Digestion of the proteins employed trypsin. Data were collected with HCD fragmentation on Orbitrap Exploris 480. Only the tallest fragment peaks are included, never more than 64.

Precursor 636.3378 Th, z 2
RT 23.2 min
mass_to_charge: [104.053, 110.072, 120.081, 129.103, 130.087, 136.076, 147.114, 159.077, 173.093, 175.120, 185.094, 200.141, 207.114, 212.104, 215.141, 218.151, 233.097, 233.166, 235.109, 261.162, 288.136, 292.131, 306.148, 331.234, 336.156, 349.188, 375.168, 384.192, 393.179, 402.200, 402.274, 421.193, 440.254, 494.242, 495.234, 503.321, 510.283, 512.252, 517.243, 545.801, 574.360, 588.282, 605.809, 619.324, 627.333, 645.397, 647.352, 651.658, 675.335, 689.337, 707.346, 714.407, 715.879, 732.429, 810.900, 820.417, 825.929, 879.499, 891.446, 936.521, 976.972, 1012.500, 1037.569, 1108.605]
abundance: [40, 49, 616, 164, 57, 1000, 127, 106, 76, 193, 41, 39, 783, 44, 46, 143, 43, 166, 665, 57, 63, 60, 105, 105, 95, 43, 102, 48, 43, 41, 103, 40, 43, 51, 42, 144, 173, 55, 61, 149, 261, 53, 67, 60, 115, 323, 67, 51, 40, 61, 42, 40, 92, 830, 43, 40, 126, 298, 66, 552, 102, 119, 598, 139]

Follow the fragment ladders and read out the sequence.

At charge 2+, a precursor m/z of 636.3378 gives a neutral mass of 1270.661 Da.

Series: y; read from: C-terminus; start: water plus a proton (19.018):
y1 147.114: +128.096 = K
y2 218.151: +71.037 = A
y3 331.234: +113.083 = L/I
y4 402.274: +71.040 = A
y5 503.321: +101.047 = T
y6 574.360: +71.039 = A
y7 645.397: +71.037 = A
y8 732.429: +87.032 = S
y9 879.499: +147.070 = F
y10 936.521: +57.022 = G
y11 1037.569: +101.048 = T
y12 1108.605: +71.036 = A
MH+ minus the last y ion: 163.06 = Y

The b-ion series, read from the N-terminus, with a start of 1.007 (one proton):
b2 235.109: +234.102 = a mass that would fit A + Y, or F + S, or H + P
b3 336.156: +101.047 = T
b4 393.179: +57.023 = G

The assignment is YATGFSAATALAK, and calculation gives its mass as 1270.656 Da. These steps cannot tell L from I.

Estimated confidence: high
Fragment ions:
  120.081 F immonium
  129.103 y1-H2O
  130.087 y1-NH3
  136.076 Y immonium
  147.114 y1
  159.077 internal TG
  173.093 internal AT
  200.141 y2-H2O
  207.114 a2
  218.151 y2
  235.109 b2
  288.136 internal TGF-H2O
  292.131 internal GFS
  306.148 internal TGF
  331.234 y3
  336.156 b3
  375.168 b4-H2O
  393.179 b4
  402.274 y4
  440.254 y9 2+
  503.321 y5
  510.283 y11-H2O 2+
  545.801 y12-H2O 2+
  574.360 y6
  627.333 p-H2O 2+
  645.397 y7
  732.429 y8
  879.499 y9
  936.521 y10
  1037.569 y11
  1108.605 y12